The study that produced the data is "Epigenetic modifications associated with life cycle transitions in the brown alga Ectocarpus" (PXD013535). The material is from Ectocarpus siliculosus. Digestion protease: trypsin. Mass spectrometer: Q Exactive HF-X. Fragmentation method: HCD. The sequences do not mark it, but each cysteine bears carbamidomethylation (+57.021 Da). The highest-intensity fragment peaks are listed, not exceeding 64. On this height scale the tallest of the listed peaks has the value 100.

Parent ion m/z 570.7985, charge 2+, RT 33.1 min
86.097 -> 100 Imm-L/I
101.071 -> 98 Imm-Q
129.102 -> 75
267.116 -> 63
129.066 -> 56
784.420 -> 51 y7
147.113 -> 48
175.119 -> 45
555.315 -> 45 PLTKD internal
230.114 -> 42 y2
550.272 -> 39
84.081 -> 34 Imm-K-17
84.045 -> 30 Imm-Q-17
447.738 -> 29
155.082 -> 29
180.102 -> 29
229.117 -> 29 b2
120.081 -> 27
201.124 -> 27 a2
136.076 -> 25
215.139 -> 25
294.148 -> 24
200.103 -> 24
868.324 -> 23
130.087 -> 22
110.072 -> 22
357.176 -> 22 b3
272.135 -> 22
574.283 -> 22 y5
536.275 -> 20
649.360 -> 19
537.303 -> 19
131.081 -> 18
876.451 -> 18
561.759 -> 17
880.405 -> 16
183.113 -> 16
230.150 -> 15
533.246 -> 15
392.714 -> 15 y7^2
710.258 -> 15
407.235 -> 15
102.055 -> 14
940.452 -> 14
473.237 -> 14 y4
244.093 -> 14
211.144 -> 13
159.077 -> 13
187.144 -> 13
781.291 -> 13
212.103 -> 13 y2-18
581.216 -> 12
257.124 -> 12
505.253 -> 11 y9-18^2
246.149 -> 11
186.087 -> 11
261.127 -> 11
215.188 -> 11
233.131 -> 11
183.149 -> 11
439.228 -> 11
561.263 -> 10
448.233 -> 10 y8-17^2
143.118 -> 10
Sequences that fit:
#1 LDQPLTKDPN (confidence 98%)
Modifications: none
Formula: C49H81N13O18
Intensity explained: 35%
Bonds covered: 5 of 9
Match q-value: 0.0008
Source protein: Cytochrome f (petA, D1J7B1)
Location: 253-262
Organism: Ectocarpus siliculosus
Neutral mass: 1139.582 Da
Cleavage: one end was not made by the enzyme
Order taken from the database: L1-D2, P4-L5, K7-D8, P9-N10